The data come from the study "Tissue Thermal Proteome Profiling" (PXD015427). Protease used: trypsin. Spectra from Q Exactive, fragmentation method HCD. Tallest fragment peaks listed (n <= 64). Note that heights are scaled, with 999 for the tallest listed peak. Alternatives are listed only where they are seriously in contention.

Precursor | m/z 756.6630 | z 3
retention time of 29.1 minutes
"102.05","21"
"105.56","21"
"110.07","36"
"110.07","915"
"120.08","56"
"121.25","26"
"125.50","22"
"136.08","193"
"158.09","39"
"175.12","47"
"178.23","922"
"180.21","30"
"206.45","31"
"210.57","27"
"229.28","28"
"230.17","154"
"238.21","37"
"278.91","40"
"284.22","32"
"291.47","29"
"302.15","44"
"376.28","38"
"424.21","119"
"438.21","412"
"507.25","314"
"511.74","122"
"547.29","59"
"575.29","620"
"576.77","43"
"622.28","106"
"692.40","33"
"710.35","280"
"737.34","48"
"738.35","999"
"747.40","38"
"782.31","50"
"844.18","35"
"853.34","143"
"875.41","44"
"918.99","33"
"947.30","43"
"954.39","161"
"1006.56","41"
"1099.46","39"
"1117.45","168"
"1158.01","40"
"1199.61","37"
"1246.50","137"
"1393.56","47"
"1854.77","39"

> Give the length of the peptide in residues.
It has 17 residues.

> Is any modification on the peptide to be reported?
Yes. Modification entry: a TMT 6/10/11-plex tag on the N-terminus and carbamidomethylation on C11.

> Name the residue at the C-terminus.
The residue is arginine (R).

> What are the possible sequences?
[TMT6plex]-ESEYHFEYTAC[Carbamidomethyl]DSTGSR
Confidence: 99%

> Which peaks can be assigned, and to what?
Imm-E	102.05
Imm-H	110.07
Imm-F	120.08
Imm-Y	136.08
y1-NH3	158.09
y1	175.12
whole tag	230.17
y3-NH3	302.15
b5^2	438.21
y5	507.25
b6^2	511.74
a3	547.29
b3	575.29
y6	622.28
a4	710.35
b4	738.35
y7	782.31
y8	853.34
b5	875.41
y9	954.39
y10	1117.45
y11	1246.50
y12	1393.56